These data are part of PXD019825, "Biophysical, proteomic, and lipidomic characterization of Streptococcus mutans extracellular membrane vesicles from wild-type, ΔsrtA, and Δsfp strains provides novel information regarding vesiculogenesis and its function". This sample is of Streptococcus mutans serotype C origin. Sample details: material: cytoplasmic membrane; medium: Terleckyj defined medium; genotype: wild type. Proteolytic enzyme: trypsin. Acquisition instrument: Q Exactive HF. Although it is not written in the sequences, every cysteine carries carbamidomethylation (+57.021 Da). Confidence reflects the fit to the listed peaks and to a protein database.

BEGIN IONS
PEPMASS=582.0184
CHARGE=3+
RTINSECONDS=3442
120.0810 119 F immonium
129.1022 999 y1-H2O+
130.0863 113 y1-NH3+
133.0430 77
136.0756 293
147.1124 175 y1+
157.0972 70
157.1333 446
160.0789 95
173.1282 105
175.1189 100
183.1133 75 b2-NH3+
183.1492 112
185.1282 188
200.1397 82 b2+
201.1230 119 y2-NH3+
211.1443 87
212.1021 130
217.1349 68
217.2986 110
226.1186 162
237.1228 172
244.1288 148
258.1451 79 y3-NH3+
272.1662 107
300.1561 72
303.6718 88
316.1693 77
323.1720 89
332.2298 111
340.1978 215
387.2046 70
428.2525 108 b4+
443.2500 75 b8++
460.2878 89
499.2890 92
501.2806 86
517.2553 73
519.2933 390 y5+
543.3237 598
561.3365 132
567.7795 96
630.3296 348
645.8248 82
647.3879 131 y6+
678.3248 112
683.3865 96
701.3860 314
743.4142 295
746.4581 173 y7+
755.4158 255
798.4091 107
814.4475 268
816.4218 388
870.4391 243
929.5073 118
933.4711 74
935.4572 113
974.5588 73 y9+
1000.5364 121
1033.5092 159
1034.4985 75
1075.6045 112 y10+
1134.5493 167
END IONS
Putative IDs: {"KAIDKLTDIVKPFGAK": 0.99}
Modifications: none; Mass error: +2.2 ppm; Intensity explained: 27%; Species: Streptococcus mutans; Neutral mass: 1743.033 Da; Order taken from the database: K1-A2, I3-D4, K5-L6, P12-A15